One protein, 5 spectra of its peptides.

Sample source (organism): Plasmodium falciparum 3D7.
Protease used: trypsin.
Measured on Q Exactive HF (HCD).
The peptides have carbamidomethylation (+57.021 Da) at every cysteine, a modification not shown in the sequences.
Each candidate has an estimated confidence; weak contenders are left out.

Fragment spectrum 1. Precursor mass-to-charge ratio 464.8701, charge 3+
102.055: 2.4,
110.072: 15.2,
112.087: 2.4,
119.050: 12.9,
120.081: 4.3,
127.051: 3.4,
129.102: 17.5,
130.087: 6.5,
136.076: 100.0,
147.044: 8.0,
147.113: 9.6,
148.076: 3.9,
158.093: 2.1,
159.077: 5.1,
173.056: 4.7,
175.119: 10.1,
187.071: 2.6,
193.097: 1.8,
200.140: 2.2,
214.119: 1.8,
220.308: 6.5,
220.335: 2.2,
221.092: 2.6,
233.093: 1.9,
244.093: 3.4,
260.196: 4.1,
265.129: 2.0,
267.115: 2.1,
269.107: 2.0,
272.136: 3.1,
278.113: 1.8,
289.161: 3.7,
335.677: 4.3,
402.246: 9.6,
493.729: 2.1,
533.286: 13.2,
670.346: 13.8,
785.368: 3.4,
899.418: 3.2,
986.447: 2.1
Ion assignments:
  175.119 y1 +R
  289.161 y2 +N
  402.246 y3 +L
  533.286 y4 +M
  670.346 y5 +H
  335.677 y5^2
  785.368 y6 +D
  899.418 y7 +N
  986.447 y8 +S
  493.729 y8^2
  221.092 b2 +YG
  158.093 y1-NH3
  272.136 y2-NH3
  193.097 a2
  159.077 internal AS
  173.056 internal GD
  187.071 internal DA
  244.093 internal GDA
  269.107 internal HM
  110.072 Imm-H
  112.087 Imm-R-NH3
  136.076 Imm-Y
Matches:
#1 YGDASNDHMLNR 99%

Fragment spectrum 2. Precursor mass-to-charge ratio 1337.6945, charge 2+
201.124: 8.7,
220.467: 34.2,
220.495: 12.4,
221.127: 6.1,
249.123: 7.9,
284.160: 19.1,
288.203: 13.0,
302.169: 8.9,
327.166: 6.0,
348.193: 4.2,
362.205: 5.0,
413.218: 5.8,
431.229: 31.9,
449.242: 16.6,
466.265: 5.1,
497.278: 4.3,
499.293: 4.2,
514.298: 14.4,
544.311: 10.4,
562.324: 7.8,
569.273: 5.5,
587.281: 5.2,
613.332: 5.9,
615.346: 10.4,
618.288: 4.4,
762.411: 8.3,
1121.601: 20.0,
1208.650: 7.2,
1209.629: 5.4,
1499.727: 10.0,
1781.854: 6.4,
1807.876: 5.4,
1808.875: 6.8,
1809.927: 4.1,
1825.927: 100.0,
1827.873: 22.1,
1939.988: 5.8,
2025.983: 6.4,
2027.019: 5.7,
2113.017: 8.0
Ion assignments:
  288.203 y2 +IR
  514.298 y4 +PE
  615.346 y5 +T
  762.411 y6 +F
  1121.601 y9 +PYV
  1208.650 y10 +S
  1499.727 y12 +YQ
  1825.927 y15 +PTQ
  201.124 b2 +SI
  302.169 b3 +T
  449.242 b4 +F
  562.324 b5 +I
  497.278 y4-NH3
  1807.876 y15-H2O
  1808.875 y15-NH3
  284.160 b3-H2O
  431.229 b4-H2O
  544.311 b5-H2O
  221.127 internal TF-CO
  249.123 internal TF
  327.166 internal PTQ
  348.193 internal FIS
  362.205 internal ITF
  618.288 internal PTQYQ
Matches:
#1 SITFISSIPTQYQSPYVFTPEIR 99%

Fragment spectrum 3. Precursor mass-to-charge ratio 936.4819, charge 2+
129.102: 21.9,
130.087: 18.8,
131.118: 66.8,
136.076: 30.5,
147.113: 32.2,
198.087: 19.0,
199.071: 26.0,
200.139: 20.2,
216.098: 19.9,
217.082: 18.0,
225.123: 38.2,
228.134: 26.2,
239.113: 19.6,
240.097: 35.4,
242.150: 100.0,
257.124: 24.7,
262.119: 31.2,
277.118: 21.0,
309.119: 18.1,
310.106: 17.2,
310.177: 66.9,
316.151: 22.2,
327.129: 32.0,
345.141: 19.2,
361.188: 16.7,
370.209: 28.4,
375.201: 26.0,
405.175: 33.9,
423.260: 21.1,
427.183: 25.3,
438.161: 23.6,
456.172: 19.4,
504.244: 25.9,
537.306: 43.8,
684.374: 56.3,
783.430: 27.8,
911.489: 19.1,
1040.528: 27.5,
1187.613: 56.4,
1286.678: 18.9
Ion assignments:
  147.113 y1 +K
  310.177 y2 +Y
  423.260 y3 +L
  537.306 y4 +N
  684.374 y5 +F
  783.430 y6 +V
  911.489 y7 +Q
  1040.528 y8 +E
  1187.613 y9 +F
  1286.678 y10 +V
  242.150 b2 +IQ
  370.209 b3 +Q
  129.102 y1-H2O
  130.087 y1-NH3
  225.123 b2-NH3
  198.087 internal QS-H2O
  199.071 internal SE-H2O
  200.139 internal QV-CO
  216.098 internal QS
  217.082 internal SE
  228.134 internal QV
  257.124 internal QQ
  262.119 internal FN
  277.118 internal FE
  316.151 internal SEV
  327.129 internal QSE-H2O
  345.141 internal QSE
  361.188 internal VFN
  375.201 internal QVF
  405.175 internal FEQ
  504.244 internal VFEQ
  136.076 Imm-Y
Matches:
#1 IQQSEVFEQVFNLYK 99%

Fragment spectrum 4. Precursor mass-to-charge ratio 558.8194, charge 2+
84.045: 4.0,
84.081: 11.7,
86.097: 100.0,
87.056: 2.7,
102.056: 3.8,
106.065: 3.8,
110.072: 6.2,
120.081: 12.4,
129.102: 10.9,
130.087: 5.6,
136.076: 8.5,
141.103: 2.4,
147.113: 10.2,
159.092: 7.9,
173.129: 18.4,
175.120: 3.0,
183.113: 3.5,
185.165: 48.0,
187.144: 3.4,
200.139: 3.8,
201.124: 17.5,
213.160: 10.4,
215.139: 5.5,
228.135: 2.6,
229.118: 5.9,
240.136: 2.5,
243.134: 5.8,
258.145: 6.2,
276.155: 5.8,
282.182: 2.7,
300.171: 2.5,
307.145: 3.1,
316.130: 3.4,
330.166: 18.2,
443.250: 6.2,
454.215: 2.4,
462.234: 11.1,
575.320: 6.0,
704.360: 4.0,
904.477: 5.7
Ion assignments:
  147.113 y1 +K
  276.155 y2 +E
  462.234 y3 +W
  575.320 y4 +L
  704.360 y5 +E
  904.477 y7 +SI
  213.160 b2 +LV
  129.102 y1-H2O
  130.087 y1-NH3
  258.145 y2-H2O
  282.182 b3-H2O
  185.165 a2
  173.129 internal SI-CO
  183.113 internal SI-H2O
  201.124 internal SI
  215.139 internal IE-CO
  243.134 internal IE
  300.171 internal LW
  316.130 internal WE
  330.166 internal SIE
  443.250 internal SIEL
  84.045 Imm-E-H2O
  84.081 Imm-K-NH3
  86.097 Imm-L/I
  102.056 Imm-E
  159.092 Imm-W
Matches:
#1 LVSIELWEK 99%

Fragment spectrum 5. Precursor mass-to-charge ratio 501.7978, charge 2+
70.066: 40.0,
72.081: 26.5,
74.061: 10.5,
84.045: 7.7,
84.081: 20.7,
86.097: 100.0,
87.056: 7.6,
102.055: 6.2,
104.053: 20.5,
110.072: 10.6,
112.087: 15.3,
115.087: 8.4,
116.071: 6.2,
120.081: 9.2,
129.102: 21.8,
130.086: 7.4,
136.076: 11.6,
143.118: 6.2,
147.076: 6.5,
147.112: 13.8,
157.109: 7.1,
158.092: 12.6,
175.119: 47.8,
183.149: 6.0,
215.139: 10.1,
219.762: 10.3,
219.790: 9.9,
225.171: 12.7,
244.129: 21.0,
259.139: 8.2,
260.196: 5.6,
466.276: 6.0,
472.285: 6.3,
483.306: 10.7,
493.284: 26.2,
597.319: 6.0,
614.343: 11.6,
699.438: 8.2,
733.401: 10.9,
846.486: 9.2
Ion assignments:
  175.119 y1 +R
  733.401 y6
  846.486 y7 +L
  483.306 b4
  614.343 b5 +M
  157.109 y1-H2O
  158.092 y1-NH3
  259.139 y2-NH3
  466.276 b4-NH3
  597.319 b5-NH3
  493.284 parent-NH3^2
  215.139 internal LT
  72.081 Imm-V
  74.061 Imm-T
  86.097 Imm-L/I
  87.056 Imm-N
  104.053 Imm-M
  112.087 Imm-R-NH3
Matches:
#1 RLNVMLTR 99%

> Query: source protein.
Erythrocyte membrane-associated antigen (PF3D7_0703500, Q8IC35).